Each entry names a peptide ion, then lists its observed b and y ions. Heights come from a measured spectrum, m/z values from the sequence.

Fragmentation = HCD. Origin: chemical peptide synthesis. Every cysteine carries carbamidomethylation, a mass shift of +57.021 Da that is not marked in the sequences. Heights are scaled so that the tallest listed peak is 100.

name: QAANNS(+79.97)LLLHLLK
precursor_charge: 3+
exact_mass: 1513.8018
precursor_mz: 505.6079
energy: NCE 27
mz: [147.113, 200.103, 255.674, 260.197, 312.216, 368.758, 373.281, 425.300, 508.799, 510.340, 565.820, 571.771, 622.842, 623.424, 628.313, 658.360, 693.879, 736.508, 849.592]
intensity: [51, 17, 10, 26, 20, 27, 30, 14, 19, 71, 42, 6, 39, 100, 17, 38, 18, 97, 14]
ion: ["y1", "b2", "y4++", "y2", "y5++", "y6++", "y3", "y7++", "y8++", "y4", "y9++", "b10++", "y10++", "y5", "b11++", "y11++", "y12++", "y6", "y7"]

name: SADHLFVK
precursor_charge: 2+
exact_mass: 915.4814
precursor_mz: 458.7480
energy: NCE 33
mz: [147.113, 159.076, 246.181, 274.103, 322.200, 379.713, 393.250, 411.162, 415.232, 506.334, 524.246, 643.393, 671.315, 758.420, 770.383, 829.457]
intensity: [100, 35, 26, 5, 20, 25, 28, 50, 28, 28, 75, 18, 73, 38, 16, 6]
ion: ["y1", "b2", "y2", "b3", "y5++", "y6++", "y3", "b4", "y7++", "y4", "b5", "y5", "b6", "y6", "b7", "y7"]

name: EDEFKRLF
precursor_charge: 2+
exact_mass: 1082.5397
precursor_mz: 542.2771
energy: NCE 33
mz: [166.086, 245.077, 279.170, 282.187, 355.721, 374.119, 403.196, 420.242, 435.271, 459.738, 477.756, 563.366, 710.435, 805.384, 839.477, 918.468, 954.504]
intensity: [30, 35, 10, 2, 38, 17, 15, 25, 62, 48, 55, 97, 100, 7, 48, 8, 19]
ion: ["y1", "b2", "y2", "y4++", "y5++", "b3", "b6++", "y6++", "y3", "b7++", "y7++", "y4", "y5", "b6", "y6", "b7", "y7"]

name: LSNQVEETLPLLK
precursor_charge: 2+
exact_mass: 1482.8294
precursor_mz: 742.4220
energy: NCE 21
mz: [147.113, 260.197, 443.225, 470.334, 542.293, 583.418, 642.364, 671.336, 684.465, 685.880, 813.508, 901.426, 942.551, 1014.510, 1041.619, 1169.678]
intensity: [14, 7, 36, 100, 50, 14, 50, 7, 21, 14, 29, 7, 100, 21, 50, 7]
ion: ["y1", "y2", "b4", "y4", "b5", "y5", "y11++", "b6", "y6", "y12++", "y7", "b8", "y8", "b9", "y9", "y10"]

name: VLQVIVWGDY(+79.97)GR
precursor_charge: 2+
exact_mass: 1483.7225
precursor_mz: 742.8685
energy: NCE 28
mz: [175.119, 213.160, 341.218, 417.153, 440.287, 466.687, 475.170, 553.371, 590.197, 647.219, 652.439, 833.298, 838.519, 932.366, 1045.450, 1144.519, 1272.577]
intensity: [1, 21, 88, 1, 48, 2, 14, 27, 8, 72, 10, 98, 5, 100, 72, 38, 2]
ion: ["y1", "b2", "b3", "y6++", "b4", "y7++", "y3", "b5", "y4", "y5", "b6", "y6", "b7", "y7", "y8", "y9", "y10"]